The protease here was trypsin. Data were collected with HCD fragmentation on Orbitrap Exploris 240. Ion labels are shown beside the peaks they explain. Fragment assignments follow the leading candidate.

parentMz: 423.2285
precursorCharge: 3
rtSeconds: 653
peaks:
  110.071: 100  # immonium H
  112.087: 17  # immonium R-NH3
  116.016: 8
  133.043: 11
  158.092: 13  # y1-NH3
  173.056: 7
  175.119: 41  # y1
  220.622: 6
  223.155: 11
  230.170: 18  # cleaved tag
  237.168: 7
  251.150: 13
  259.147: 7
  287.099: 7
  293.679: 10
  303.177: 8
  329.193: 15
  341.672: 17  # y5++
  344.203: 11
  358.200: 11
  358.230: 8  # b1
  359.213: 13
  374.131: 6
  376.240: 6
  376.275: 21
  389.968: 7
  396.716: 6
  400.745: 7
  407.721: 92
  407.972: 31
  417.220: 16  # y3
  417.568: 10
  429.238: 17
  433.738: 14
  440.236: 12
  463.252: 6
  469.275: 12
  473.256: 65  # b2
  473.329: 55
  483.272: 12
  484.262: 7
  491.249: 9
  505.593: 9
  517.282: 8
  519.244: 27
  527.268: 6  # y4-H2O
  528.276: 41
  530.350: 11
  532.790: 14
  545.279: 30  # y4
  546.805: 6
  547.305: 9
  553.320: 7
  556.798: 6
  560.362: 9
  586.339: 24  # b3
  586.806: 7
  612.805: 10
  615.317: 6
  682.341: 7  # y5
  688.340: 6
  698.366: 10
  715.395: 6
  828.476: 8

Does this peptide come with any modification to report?
Yes, the peptide carries a TMT 6/10/11-plex tag on the N-terminus.

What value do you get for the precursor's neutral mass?
Using (m/z − 1.00728) × 3, the mass is 1266.664 Da.

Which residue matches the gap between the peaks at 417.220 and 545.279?
The interval measures 128.059 and matches glutamine (Q), residue mass 128.059.

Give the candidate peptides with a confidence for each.
[+229.1629]-QDLHQQNR 99%

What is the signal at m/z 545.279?
The m/z 545.279 peak is y4, meaning the last 4 residues (QQNR), charge 1+.

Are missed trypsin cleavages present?
No.

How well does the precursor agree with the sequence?
The computed m/z is 423.2283; the error is therefore +0.4 ppm.